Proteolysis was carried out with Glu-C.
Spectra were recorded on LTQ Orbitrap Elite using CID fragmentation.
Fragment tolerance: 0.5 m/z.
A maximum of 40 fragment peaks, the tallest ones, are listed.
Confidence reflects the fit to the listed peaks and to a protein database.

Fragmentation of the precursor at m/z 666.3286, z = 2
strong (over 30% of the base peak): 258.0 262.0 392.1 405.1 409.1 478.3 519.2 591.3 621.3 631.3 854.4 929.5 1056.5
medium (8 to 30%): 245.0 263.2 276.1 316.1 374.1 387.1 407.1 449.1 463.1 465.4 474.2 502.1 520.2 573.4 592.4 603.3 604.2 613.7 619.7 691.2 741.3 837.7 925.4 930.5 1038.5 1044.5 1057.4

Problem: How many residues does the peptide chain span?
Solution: Its length is 12 residues.

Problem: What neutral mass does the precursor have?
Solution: The neutral mass is 1330.643 Da, from (m/z − 1.00728) × 2.

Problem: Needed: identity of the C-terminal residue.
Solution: The residue is glutamate (E).

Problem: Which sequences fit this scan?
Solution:
* GETDPLQIAMKE, high, 99%

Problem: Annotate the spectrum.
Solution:
276.1,y2
407.1,y3
465.4,y8(2+)
478.3,y4
573.4,y10(2+)
591.3,y5
592.4,y5+i
741.3,b7
854.4,b8
925.4,b9
929.5,y8
930.5,y8+i
1038.5,b10-H2O
1044.5,y9
1056.5,b10
1057.4,b10+i